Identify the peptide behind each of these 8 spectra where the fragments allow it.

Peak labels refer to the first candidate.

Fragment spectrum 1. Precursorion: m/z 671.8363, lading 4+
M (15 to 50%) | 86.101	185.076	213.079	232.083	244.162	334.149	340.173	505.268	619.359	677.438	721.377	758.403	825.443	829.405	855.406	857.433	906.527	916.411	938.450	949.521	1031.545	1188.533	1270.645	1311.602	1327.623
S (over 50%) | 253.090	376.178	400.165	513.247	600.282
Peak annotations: {"244.162": "y2 +PK", "1270.645": "y10", "253.090": "b2 +DH", "400.165": "b3 +F", "513.247": "b4 +I", "600.282": "b5 +S", "855.406": "b8 +PSA", "1188.533": "b11 +FGE"}
ID: DHFISPSAFGEILYNNFLFDIPK
Certainty: 90%
Monoisotopic mass: 2683.3322 Da
Explained intensity: 42%

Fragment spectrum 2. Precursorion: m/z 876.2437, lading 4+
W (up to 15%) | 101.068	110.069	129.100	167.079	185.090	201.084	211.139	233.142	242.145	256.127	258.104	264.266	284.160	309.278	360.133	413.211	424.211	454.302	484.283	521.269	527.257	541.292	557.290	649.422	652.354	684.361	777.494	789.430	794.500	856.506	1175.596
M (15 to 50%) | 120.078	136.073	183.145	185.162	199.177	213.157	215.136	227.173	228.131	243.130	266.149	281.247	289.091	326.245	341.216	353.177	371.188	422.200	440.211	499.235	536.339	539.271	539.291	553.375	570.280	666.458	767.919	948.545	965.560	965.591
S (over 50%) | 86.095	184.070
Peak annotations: {"789.430": "y8", "213.157": "b2 +LV", "326.245": "b3 +L", "553.375": "b5 +LN", "666.458": "b6 +L", "794.500": "b7 +Q", "965.591": "b9 +GN", "215.136": "y2-H2O", "536.339": "b5-NH3", "649.422": "b6-NH3", "777.494": "b7-NH3", "948.545": "b9-NH3", "185.162": "a2", "266.149": "int PSV-H2O", "284.160": "int PSV", "360.133": "int C[Carbamidomethyl]QA", "454.302": "int LLNL", "499.235": "int PLC[Carbamidomethyl]Q", "86.095": "immonium L/I"}
ID: LVLLNLQGNPLC[Carbamidomethyl]QAVGILEQLAELLPSVSSVLT
Certainty: 60%
Also possible: anything else 40%

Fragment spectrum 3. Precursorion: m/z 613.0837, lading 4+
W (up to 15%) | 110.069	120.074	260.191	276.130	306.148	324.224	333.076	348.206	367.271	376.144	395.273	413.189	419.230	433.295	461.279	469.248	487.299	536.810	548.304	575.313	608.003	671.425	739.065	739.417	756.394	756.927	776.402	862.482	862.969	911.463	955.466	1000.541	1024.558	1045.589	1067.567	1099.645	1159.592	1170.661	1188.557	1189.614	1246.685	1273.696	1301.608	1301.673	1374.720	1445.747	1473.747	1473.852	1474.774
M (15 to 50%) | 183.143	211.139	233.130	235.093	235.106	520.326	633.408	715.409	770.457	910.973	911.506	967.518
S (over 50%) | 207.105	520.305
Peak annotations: {"520.305": "y4", "633.408": "y5 +I", "770.457": "y6 +H", "1045.589": "y8 +FQ", "1273.696": "y10 +EV", "1473.747": "y12 +AE", "575.313": "y14+++ +HL", "910.973": "y15++ +P", "967.518": "y16++ +L", "715.409": "y18+++ +PI", "235.106": "b2 +SF", "306.148": "b3 +A", "776.402": "b14++", "348.206": "int LPH", "671.425": "int PILPHL", "110.069": "immonium H"}
ID: SFAPILPHLAEEVFQHIPYIK
Certainty: 99%
Monoisotopic mass: 2448.3206 Da
Explained intensity: 36%

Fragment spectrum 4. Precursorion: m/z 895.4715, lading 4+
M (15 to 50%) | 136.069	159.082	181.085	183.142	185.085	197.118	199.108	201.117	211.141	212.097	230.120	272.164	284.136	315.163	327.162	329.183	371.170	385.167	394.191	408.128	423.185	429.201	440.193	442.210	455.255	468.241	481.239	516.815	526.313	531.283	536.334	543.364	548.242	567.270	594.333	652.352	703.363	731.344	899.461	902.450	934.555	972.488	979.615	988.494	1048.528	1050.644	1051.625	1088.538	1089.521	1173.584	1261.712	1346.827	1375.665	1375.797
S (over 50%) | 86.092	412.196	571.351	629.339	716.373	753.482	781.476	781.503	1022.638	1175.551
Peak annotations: {"629.339": "y5", "716.373": "y6 +S", "902.450": "y7 +W", "1175.551": "y10 +SGE", "1375.665": "y12 +SI", "571.351": "b5", "781.503": "b7 +PL", "1050.644": "b10 +PTA", "1261.712": "b12 +PN", "329.183": "y3-NH3", "455.255": "b4-NH3", "516.815": "b10-H2O++", "543.364": "a5", "1022.638": "a10", "371.170": "int WSP", "412.196": "int PWQ", "481.239": "int PTAPN"}
ID: RITTVPLPTAPNIPIIDYEVSISGEWSPWQAK
Certainty: 90%
Monoisotopic mass: 3577.8821 Da
Explained intensity: 36%

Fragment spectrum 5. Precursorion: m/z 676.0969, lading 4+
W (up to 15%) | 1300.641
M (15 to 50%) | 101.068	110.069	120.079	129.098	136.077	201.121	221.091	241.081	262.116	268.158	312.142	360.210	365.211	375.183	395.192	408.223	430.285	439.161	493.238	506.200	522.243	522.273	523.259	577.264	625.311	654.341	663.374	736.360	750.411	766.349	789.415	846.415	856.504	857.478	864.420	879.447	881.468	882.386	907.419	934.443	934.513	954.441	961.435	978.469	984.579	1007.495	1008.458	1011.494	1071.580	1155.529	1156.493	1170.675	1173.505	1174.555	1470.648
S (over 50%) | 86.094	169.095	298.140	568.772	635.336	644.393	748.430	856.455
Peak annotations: {"408.223": "y3 +FNK", "522.273": "y4 +N", "748.430": "y6 +LI", "934.513": "y7 +W", "221.091": "b2 +GY", "1470.648": "b13", "1155.529": "b10-H2O", "1156.493": "b10-NH3", "298.140": "int PAE", "86.094": "immonium L/I", "110.069": "immonium H", "120.079": "immonium F", "136.077": "immonium Y"}
ID: GYTIHWDQTAPAELAIWLINFNK
Certainty: 90%
Monoisotopic mass: 2700.3700 Da
Explained intensity: 26%

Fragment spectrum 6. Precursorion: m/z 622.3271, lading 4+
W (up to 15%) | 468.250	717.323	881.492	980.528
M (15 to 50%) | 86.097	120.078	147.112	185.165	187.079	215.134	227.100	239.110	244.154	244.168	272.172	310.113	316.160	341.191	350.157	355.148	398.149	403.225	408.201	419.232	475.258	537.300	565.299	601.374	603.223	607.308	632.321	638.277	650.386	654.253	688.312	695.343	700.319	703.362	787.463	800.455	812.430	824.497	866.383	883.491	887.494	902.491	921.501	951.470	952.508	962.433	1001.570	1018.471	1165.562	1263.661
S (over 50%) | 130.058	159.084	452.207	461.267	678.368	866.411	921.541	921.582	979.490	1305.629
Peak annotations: {"147.112": "y1 +K", "244.168": "y2 +P", "824.497": "y7", "921.541": "y8 +P", "461.267": "y8++", "607.308": "b5", "866.411": "b8 +GSD", "979.490": "b9 +I", "1165.562": "b10 +W", "185.165": "a2", "565.299": "int PPEQL", "86.097": "immonium L/I"}
ID: LVEQHGSDIWWTLPPEQLLPK
Certainty: 90%
Monoisotopic mass: 2485.3005 Da
Explained intensity: 28%

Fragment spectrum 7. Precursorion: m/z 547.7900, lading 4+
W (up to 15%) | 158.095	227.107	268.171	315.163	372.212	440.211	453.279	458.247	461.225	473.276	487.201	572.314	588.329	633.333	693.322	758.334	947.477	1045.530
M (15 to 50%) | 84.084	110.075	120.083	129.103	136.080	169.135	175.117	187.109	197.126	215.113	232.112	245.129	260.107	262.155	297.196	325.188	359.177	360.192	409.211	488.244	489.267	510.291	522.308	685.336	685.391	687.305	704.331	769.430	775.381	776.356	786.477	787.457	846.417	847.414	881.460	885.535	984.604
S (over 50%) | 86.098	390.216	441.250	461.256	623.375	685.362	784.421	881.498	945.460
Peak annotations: {"175.117": "y1 +R", "262.155": "y2 +S", "390.216": "y4 +GA", "461.256": "y5 +A", "704.331": "y7 +NE", "775.381": "y8 +A", "846.417": "y9 +A", "453.279": "b5", "786.477": "b8 +GIY", "885.535": "b9 +V", "984.604": "b10 +V", "158.095": "y1-NH3", "245.129": "y2-NH3", "687.305": "y7-NH3", "758.334": "y8-NH3", "769.430": "b8-NH3", "359.177": "int VVC[Carbamidomethyl]", "458.247": "int VVC[Carbamidomethyl]V", "86.098": "immonium L/I", "136.080": "immonium Y"}
ID: GLKPGGIYVVC[Carbamidomethyl]VVAANEAGASR
Certainty: 90%
Monoisotopic mass: 2187.1470 Da
Explained intensity: 32%

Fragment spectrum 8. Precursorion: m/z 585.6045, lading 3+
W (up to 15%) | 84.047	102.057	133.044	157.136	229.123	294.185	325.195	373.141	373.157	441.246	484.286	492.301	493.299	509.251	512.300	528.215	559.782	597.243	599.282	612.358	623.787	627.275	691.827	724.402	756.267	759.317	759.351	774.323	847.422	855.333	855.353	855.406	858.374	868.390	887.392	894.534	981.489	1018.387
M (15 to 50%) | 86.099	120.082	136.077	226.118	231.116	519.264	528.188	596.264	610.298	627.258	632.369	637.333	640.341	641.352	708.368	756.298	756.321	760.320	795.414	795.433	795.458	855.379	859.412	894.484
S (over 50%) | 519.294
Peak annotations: {"637.333": "y7", "708.368": "y8 +A", "868.390": "y9 +C[Carbamidomethyl]", "981.489": "y10 +I", "559.782": "y11++ +H", "610.298": "y12++ +T", "691.827": "y13++ +Y", "373.157": "b3 +[Gln->pyro-Glu]-QFN", "774.323": "b6 +YTH", "887.392": "b7 +I", "756.321": "b6-H2O", "231.116": "a2", "859.412": "a7", "86.099": "immonium L/I", "120.082": "immonium F", "133.044": "immonium C(cam)", "136.077": "immonium Y"}
ID: [Gln->pyro-Glu]-QFNYTHIC[Carbamidomethyl]AGASAFGK
Certainty: 90%
Monoisotopic mass: 1753.7882 Da
Explained intensity: 28%

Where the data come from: Material from Homo sapiens was analysed. Deep one-shot shotgun proteome profiling of an adult human dermal fibroblast cell line using a two-meter monolithic silica C18 capillary column without prefractionation. Triplicate measurements were merged to build a customised protein database for a project on iPS cells. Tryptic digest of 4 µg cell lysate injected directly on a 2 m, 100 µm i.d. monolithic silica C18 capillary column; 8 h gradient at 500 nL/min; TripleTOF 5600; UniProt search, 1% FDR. The peptides result from digestion with trypsin. Spectra from TripleTOF 5600.